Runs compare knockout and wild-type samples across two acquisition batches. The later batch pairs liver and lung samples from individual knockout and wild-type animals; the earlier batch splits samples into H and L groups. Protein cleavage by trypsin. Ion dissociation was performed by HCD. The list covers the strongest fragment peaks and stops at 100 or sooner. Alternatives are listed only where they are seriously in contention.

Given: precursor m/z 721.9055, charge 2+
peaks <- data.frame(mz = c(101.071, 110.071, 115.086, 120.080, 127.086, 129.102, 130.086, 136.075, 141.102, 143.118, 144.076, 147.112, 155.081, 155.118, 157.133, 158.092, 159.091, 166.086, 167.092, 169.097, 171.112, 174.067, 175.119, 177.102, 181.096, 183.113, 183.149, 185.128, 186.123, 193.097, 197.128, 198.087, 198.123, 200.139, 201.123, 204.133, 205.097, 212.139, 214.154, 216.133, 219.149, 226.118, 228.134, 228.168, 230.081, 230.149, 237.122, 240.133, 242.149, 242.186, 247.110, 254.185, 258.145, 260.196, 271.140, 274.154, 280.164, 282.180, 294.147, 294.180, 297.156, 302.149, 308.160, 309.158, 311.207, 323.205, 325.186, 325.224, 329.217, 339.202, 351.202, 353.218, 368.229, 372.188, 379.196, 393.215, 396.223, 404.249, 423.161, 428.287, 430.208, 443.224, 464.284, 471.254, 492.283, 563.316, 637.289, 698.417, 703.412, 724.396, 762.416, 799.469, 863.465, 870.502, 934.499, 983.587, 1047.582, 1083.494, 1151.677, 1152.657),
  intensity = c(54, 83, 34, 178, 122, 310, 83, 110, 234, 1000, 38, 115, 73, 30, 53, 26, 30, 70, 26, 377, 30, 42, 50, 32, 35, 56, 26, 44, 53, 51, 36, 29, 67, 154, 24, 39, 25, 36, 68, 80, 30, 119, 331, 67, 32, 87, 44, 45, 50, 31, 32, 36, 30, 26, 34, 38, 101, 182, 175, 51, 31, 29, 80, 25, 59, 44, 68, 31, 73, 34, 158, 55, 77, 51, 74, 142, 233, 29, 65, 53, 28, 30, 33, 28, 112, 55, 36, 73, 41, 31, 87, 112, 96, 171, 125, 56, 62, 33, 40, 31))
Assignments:
y1 147.112
y2 294.147
y3 393.215
y4 492.283
y7 762.416
y8 863.465
y9 934.499
y10 1047.582
b1 171.112
b2 228.134
b3 325.186
b4 396.223
y1-H2O 129.102
y1-NH3 130.086
y2-CH4SO 230.149
y3-CH4SO 329.217
y4-CH4SO 428.287
y7-CH4SO 698.417
y8-CH4SO 799.469
y9-CH4SO 870.502
y10-CH4SO 983.587
y12-CH4SO 1151.677
a1 143.118
a2 200.139
a4 368.229
int(GPA) 226.118
int(GNV) 271.140
int(PAL) 282.180
int(GPAL) 339.202
int(PALA) 353.218
int(TGNV) 372.188
Leading candidate: (cam)-LGPALATGNVVVM(ox)K (highly likely)
Chemical formula: C63H111N17O19S
Theoretical neutral mass: 1441.7963 Da
Share of listed intensity explained: 53%
Backbone bonds with an ion: 11 of 13
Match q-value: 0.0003
Precursor neutral mass: 1441.796 Da
Order not fixed by the main ion series: G8-V10